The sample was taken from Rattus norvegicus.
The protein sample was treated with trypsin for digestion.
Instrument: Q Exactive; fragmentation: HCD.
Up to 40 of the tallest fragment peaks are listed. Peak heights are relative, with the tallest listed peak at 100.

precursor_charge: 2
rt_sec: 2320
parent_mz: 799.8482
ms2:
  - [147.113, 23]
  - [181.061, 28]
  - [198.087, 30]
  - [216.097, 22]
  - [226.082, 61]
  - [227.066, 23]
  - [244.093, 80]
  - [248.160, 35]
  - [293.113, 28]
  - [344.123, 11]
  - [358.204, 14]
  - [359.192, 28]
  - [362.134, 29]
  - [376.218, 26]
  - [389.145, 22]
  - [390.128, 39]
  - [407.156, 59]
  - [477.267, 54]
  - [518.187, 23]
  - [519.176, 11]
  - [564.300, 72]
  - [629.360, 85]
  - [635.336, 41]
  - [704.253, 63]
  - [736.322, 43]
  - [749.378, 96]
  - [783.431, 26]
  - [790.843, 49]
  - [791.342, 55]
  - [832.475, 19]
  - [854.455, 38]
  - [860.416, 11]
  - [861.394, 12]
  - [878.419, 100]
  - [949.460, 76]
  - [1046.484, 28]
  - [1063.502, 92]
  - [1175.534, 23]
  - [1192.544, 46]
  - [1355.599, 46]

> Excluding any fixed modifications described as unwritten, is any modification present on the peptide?
No, none.

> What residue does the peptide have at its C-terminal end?
Lysine, K.

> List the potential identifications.
QDYENAENASTQTK
Conf.: 99%
Competing matches: none

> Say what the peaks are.
- 147.113: y1
- 248.160: y2
- 376.218: y3
- 477.267: y4
- 564.300: y5
- 635.336: y6
- 749.378: y7
- 878.419: y8
- 949.460: y9
- 1063.502: y10
- 1192.544: y11
- 1355.599: y12
- 244.093: b2
- 407.156: b3
- 359.192: y3-NH3
- 860.416: y8-H2O
- 861.394: y8-NH3
- 1046.484: y10-NH3
- 226.082: b2-H2O
- 227.066: b2-NH3
- 389.145: b3-H2O
- 390.128: b3-NH3
- 518.187: b4-H2O
- 519.176: b4-NH3
- 704.253: b6-NH3
- 216.097: a2
- 790.843: p-H2O^2
- 791.342: p-NH3^2
- 293.113: internal YE

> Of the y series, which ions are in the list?
y1, y2, y3, y4, y5, y6, y7, y8, y9, y10, y11 and y12.